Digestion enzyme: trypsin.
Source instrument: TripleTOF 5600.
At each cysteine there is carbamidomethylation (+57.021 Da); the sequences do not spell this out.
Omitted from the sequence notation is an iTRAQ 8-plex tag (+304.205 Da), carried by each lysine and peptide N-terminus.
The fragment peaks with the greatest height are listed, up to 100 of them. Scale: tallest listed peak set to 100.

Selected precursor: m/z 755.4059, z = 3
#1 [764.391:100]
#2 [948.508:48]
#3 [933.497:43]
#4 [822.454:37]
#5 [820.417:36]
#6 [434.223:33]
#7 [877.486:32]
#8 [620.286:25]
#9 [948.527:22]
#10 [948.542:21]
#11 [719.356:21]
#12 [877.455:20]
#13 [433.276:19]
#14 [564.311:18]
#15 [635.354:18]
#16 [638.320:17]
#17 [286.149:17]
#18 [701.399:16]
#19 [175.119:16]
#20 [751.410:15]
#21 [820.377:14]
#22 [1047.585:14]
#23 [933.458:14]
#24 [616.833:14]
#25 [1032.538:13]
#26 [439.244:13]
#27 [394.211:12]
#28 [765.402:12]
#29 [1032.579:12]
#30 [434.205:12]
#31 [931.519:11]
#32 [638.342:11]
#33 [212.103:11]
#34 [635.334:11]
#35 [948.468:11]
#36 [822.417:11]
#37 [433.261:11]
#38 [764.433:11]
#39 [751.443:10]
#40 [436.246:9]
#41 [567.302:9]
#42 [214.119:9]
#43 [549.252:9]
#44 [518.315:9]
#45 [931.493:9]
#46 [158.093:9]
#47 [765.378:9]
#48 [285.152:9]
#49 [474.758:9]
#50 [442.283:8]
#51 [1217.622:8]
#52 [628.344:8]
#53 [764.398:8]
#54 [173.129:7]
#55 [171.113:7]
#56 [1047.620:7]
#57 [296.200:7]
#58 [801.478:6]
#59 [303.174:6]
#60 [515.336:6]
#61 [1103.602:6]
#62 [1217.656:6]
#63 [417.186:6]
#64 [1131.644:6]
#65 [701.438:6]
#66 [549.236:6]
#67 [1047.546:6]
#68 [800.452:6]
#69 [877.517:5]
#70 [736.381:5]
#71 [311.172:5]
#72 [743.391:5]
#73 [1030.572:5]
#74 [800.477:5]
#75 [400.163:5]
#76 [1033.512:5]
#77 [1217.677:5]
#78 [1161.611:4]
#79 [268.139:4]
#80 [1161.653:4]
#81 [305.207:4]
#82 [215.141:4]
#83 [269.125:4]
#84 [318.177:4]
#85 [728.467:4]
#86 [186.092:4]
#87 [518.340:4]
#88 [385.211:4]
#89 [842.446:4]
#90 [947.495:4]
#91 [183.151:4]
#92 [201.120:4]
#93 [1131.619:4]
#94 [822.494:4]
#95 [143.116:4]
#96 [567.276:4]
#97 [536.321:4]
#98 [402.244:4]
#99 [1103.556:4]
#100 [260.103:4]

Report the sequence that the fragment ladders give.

The neutral mass is 2263.196 Da for the 3+ precursor at m/z 755.4059.

For the y series, read from the C-terminus and start from water plus a proton (19.018):
y1 175.119: +156.101 = R
y2 303.174: +128.055 = Q
y3 434.223: +131.049 = M
y4 549.252: +115.029 = D
y5 620.286: +71.034 = A
y6 719.356: +99.070 = V
y7 820.417: +101.061 = T
y8 933.497: +113.080 = L/I
y10 1103.602: +170.105 = a gap that fits A + V, or G + L/I (order open)
Whole peptide (MH+) minus the last y ion: 1160.60 = a stretch of undetermined residues

The b ladder begins at 1.007 (a proton) and is read from the N-terminus:
b1 433.276: +432.269 = Q with the terminal +304.21
b2 564.311: +131.035 = M
b3 635.354: +71.043 = A
b4 764.391: +129.037 = E
b5 877.486: +113.095 = L/I
b6 948.508: +71.022 = A
b7 1047.585: +99.077 = V
b8 1161.611: +114.026 = N

Result: QMAELAVN[gap 170.105]LTVADMQR, incomplete where a mass is shown. L stands for leucine or isoleucine, which have the same mass.

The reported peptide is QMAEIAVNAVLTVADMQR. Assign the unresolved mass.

170.105 = AV (calculated 170.106)
The peptide's calculated mass is 2263.197 Da.

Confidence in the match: firm, 99%
Annotated peaks:
175.119 y1
303.174 y2
434.223 y3
549.252 y4
620.286 y5
719.356 y6
820.417 y7
933.497 y8
1032.538 y9
1103.602 y10
1217.622 y11
433.276 b1
564.311 b2
635.354 b3
764.391 b4
877.486 b5
948.508 b6
1047.585 b7
1161.611 b8
158.093 y1-NH3
286.149 y2-NH3
417.186 y3-NH3
842.446 y16-NH3^2+
931.493 b6-NH3
1030.572 b7-NH3
536.321 a2
171.113 int. AV
214.119 int. VN
215.141 int. LT
385.211 int. AEIA